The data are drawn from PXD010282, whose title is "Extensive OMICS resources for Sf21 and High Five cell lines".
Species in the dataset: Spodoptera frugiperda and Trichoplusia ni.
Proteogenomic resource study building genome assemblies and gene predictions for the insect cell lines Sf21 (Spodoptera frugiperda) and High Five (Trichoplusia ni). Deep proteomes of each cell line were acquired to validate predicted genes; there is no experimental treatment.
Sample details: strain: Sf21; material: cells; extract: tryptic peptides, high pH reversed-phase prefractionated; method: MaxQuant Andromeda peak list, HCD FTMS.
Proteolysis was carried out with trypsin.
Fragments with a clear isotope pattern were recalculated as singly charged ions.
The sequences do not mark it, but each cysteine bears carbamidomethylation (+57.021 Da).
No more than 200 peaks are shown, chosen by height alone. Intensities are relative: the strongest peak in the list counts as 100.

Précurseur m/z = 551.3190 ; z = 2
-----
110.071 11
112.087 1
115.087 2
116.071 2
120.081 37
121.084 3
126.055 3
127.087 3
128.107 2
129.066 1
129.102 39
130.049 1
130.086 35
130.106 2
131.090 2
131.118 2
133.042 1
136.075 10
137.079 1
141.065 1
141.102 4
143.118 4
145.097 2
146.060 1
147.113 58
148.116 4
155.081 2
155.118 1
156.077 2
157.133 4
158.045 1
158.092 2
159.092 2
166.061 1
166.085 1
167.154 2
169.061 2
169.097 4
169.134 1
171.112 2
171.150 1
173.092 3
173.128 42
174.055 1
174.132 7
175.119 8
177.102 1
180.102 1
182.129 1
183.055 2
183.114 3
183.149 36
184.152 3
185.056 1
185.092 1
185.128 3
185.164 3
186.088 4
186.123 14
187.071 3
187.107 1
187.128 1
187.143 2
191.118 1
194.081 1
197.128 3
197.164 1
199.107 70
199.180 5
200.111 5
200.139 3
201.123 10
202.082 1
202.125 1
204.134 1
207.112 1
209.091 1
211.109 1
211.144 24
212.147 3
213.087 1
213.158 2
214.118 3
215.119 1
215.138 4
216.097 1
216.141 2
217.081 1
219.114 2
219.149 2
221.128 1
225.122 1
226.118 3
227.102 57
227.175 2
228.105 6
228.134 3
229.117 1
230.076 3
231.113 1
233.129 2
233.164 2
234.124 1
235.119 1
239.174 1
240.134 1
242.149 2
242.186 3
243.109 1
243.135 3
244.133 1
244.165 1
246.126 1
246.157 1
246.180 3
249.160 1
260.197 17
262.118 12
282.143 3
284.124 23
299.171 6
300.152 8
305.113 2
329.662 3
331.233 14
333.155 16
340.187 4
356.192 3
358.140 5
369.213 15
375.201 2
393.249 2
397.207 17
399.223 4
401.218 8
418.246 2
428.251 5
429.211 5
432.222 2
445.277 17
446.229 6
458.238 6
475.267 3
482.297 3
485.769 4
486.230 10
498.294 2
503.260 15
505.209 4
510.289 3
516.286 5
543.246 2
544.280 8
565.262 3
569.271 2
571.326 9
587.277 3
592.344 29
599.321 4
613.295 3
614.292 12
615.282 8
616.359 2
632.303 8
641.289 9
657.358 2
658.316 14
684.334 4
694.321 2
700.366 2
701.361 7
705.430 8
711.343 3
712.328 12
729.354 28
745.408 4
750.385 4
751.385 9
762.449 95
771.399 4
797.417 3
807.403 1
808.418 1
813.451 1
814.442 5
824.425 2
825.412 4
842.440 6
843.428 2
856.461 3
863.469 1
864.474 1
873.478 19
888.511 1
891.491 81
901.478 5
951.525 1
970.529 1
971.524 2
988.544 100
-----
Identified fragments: 147.113: y(1), 260.197: y(2), 331.233: y(3), 445.277: y(4), 592.344: y(5), 705.430: y(6), 762.449: y(7), 891.491: y(8), 988.544: y(9), 211.144: b(2), 340.187: b(3), 397.207: b(4), 510.289: b(5), 657.358: b(6), 771.399: b(7), 842.440: b(8), 129.102: y(1)-H2O, 130.086: y(1)-NH3, 242.186: y(2)-H2O, 428.251: y(4)-NH3, 873.478: y(8)-H2O, 970.529: y(9)-H2O, 971.524: y(9)-NH3, 485.769: y(9)-H2O++, 824.425: b(8)-H2O, 825.412: b(8)-NH3, 183.149: a(2), 369.213: a(4), 482.297: a(5), 814.442: a(8), 143.118: internal-GL-CO, 157.133: internal-AI-CO, 158.092: internal-NA-CO, 169.061: internal-EG-H2O, 171.112: internal-GL, 185.128: internal-AI, 186.088: internal-NA, 187.071: internal-EG, 199.107: internal-PE-CO, 209.091: internal-PE-H2O, 227.102: internal-PE, 234.124: internal-FN-CO, 262.118: internal-FN, 284.124: internal-PEG, 299.171: internal-NAI, 333.155: internal-FNA, 375.201: internal-LFN, 432.222: internal-GLFN, 658.316: internal-PEGLFN, 120.081: F immonium, 121.084: F immonium isotope, 130.106: y(1)-H2O isotope, 131.090: y(1)-NH3 isotope, 148.116: y(1) isotope, 184.152: a(2) isotope, 200.111: internal-PE-CO isotope, 212.147: b(2) isotope, 228.105: internal-PE isotope
What it could be:
1. LPEGLFNAIK [confident, 99%]
Elemental formula: C52H84N12O14
Calculated monoisotopic mass: 1100.6230 Da
Precursor error: +0.4 ppm
Backbone bonds with an ion: 9 of 9
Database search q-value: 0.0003